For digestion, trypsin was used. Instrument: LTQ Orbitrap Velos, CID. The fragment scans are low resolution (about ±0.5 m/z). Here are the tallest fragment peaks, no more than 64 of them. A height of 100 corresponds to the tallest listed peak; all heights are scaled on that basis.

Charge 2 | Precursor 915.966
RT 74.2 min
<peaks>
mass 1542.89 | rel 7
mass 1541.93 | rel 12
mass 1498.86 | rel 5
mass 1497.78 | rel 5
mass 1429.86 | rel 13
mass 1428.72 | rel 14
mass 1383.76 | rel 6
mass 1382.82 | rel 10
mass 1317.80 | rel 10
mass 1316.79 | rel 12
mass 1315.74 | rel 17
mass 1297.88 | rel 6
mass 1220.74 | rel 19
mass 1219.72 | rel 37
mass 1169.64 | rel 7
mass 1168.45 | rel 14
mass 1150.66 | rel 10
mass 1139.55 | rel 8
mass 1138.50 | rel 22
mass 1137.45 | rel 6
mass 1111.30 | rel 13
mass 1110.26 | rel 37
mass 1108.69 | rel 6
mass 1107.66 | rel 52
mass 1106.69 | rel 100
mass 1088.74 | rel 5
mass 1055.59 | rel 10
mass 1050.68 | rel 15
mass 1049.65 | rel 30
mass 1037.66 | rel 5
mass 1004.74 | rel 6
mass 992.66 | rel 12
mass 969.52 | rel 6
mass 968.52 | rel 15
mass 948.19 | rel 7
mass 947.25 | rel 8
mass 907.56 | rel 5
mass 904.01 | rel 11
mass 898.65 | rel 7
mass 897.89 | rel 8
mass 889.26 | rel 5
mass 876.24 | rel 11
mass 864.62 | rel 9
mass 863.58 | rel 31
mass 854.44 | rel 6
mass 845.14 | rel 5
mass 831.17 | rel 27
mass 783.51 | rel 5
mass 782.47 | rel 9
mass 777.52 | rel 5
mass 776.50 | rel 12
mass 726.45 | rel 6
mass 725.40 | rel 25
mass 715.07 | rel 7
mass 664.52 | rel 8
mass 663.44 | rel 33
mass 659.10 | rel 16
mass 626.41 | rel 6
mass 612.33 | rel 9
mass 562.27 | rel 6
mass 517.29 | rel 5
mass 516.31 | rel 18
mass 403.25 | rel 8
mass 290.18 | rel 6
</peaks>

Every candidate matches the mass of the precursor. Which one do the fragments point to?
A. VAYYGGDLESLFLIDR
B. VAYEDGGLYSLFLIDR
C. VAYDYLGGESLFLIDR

C

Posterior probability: 0.99
Explained peaks: 290.18 = y2, 403.25 = y3, 516.31 = y4, 517.29 = y4 13C, 612.33 = b5, 663.44 = y5, 664.52 = y5 13C, 725.40 = b6, 726.45 = b6 13C, 776.50 = y6, 777.52 = y6 13C, 782.47 = b7, 783.51 = b7 13C, 831.17 = y14++, 863.58 = y7, 864.62 = y7 13C, 968.52 = b9, 969.52 = b9 13C, 992.66 = y8, 1037.66 = b10-H2O, 1049.65 = y9, 1050.68 = y9 13C, 1055.59 = b10, 1088.74 = y10-H2O, 1106.69 = y10, 1107.66 = y10 13C, 1150.66 = b11-H2O, 1219.72 = y11, 1220.74 = y11 13C, 1315.74 = b12, 1316.79 = b12 13C, 1382.82 = y12, 1383.76 = y12 13C, 1428.72 = b13, 1429.86 = b13 13C, 1497.78 = y13, 1498.86 = y13 13C, 1541.93 = b14, 1542.89 = b14 13C